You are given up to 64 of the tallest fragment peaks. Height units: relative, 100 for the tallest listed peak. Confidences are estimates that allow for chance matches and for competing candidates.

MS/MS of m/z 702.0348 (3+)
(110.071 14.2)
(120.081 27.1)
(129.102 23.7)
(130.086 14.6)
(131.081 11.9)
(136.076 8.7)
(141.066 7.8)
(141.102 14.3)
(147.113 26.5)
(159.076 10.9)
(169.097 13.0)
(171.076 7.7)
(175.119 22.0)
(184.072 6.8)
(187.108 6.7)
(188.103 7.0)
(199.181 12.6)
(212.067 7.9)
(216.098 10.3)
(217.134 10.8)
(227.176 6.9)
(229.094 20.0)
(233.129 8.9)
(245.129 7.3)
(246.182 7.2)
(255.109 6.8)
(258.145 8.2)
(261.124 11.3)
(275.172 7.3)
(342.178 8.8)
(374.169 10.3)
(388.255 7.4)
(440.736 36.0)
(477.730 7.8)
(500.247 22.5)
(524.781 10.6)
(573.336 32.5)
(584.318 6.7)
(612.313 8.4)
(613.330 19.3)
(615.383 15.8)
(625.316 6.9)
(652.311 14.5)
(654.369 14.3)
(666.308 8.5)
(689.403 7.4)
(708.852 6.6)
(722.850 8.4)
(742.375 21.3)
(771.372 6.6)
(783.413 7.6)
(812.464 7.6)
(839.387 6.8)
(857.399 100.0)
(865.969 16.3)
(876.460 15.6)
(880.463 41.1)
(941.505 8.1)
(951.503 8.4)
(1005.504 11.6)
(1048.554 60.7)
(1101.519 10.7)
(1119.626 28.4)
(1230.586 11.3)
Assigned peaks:
147.11  y1+
275.17  y2+
388.26  y3+
689.40  y6+
1119.63  y10+
865.97  y15++
159.08  b2+
374.17  b4+
129.10  y1-H2O+
130.09  y1-NH3+
258.15  y2-NH3+
141.07  b2-H2O+
255.11  b3-H2O+
131.08  a2+
612.31  int(PYITH)
110.07  H immonium
136.08  Y immonium
Peptide call: GTNTPYITHPYAVGMILQK - 0.90
PTMs: none | Matched intensity: 23% | Protein: HD domain-containing protein (GQ588_09300, A0A857DKA4) | Measured neutral mass: 2103.083 Da | Order taken from the database: G1-T2, N3-T4, P5-H9, P10-V13, G14-I16

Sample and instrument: The sample was sourced from Dehalobacter restrictus. Proteolysis was carried out with trypsin. Which instrument and fragmentation? Orbitrap Exploris 480 and HCD.